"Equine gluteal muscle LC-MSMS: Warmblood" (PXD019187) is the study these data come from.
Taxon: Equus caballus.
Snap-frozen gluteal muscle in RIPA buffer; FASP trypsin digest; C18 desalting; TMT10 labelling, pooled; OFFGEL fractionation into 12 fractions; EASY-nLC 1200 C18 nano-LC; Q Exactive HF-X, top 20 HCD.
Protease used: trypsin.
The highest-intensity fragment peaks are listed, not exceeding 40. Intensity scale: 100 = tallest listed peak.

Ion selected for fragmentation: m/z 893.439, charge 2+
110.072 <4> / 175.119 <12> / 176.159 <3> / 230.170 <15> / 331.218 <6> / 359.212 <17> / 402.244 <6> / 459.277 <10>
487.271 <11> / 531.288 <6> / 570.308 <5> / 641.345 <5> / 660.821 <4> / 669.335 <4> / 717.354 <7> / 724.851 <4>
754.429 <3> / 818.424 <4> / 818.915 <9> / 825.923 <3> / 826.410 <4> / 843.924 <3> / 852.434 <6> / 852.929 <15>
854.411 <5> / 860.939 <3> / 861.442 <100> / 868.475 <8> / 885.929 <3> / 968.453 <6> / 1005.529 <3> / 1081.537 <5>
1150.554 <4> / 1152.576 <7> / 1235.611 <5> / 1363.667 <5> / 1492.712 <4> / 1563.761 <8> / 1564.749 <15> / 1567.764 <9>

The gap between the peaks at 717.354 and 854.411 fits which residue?
Between the peaks lies a gap of 137.057, matching histidine (H), for which the residue mass is 137.059.

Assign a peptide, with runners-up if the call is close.
1. (+229.16)-EQM(+15.99)ALNHGEEQVR (near certain, 99%)

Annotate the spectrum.
110.072 (immonium H); 175.119 (y1+); 230.170 (cleaved tag); 331.218 (a1+); 359.212 (b1+); 402.244 (y3+); 459.277 (a2+); 487.271 (b2+); 531.288 (y4+); 570.308 (b3-CH4SO+); 641.345 (b4-CH4SO+); 717.354 (y6+); 754.429 (b5-CH4SO+); 818.424 (b5+); 854.411 (y7+); 861.442 (parent-CH4SO++); 868.475 (b6-CH4SO+); 968.453 (y8+); 1005.529 (b7-CH4SO+); 1081.537 (y9+); 1152.576 (y10+); 1235.611 (y11-CH4SO+); 1363.667 (y12-CH4SO+)

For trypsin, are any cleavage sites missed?
No, none.